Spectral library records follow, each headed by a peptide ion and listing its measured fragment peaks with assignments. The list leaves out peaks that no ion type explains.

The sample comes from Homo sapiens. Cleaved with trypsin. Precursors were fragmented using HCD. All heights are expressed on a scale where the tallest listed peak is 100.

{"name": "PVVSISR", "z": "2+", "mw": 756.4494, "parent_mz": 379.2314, "peaks": [[60.045, 3, "Imm-S"], [70.066, 100, "Imm-P"], [72.082, 31, "Imm-V"], [86.097, 69, "Imm-L/I"], [112.088, 5, "Imm-R-NH3"], [129.113, 2, "Imm-R"], [158.093, 4, "y1-NH3"], [169.134, 75, "a2"], [173.129, 3, "int. SI-CO"], [175.121, 16, "y1"], [187.109, 2, "int. VS"], [197.129, 33, "b2"], [199.146, 2, "int. VV"], [201.125, 3, "int. SI"], [245.125, 5, "y2-NH3"], [262.151, 2, "y2"], [375.236, 2, "y3"], [462.269, 21, "y4"], [543.331, 3, "y5-H2O"], [561.337, 51, "y5"], [660.403, 15, "y6"]]}
Certainty: almost certain

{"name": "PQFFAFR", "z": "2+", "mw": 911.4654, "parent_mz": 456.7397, "peaks": [[70.066, 100, "Imm-P"], [84.045, 9, "Imm-Q-NH3"], [101.072, 5, "Imm-Q"], [112.088, 4, "Imm-R-NH3"], [120.081, 30, "Imm-F"], [158.092, 4, "y1-NH3"], [175.119, 16, "y1"], [198.124, 7, "a2"], [226.119, 18, "b2"], [305.163, 3, "y2-NH3"], [322.188, 3, "y2"], [366.185, 2, "int. FFA"], [373.192, 2, "b3"], [376.200, 2, "y3-NH3"], [393.225, 4, "y3"], [448.230, 3, "p-NH3²⁺"], [540.294, 8, "y4"], [687.363, 19, "y5"], [798.392, 4, "y6-NH3"], [815.419, 6, "y6"]]}
Certainty: almost certain

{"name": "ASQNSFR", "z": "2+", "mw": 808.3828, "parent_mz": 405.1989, "peaks": [[60.045, 39, "Imm-S"], [84.045, 38, "Imm-Q-NH3"], [101.072, 82, "Imm-Q"], [112.087, 4, "Imm-R-NH3"], [120.082, 20, "Imm-F"], [131.082, 73, "a2"], [141.066, 15, "b2-H2O"], [158.093, 14, "y1-NH3"], [159.077, 42, "b2"], [175.120, 63, "y1"], [269.125, 7, "b3-H2O"], [305.163, 8, "y2-NH3"], [317.160, 48, "y5-H2O²⁺"], [322.188, 20, "y2"], [326.165, 3, "y5²⁺"], [330.144, 3, "int. SQN"], [361.169, 10, "y6-NH3²⁺"], [369.681, 5, "y6²⁺"], [392.194, 3, "y3-NH3"], [409.221, 47, "y3"], [505.252, 5, "y4-H2O"], [506.236, 18, "y4-NH3"], [523.264, 100, "y4"], [617.271, 6, "b6-H2O"], [633.314, 8, "y5-H2O"], [634.297, 34, "y5-NH3"], [651.323, 38, "y5"], [720.338, 4, "y6-H2O"], [721.329, 4, "y6-NH3"], [738.352, 11, "y6"]]}
Certainty: almost certain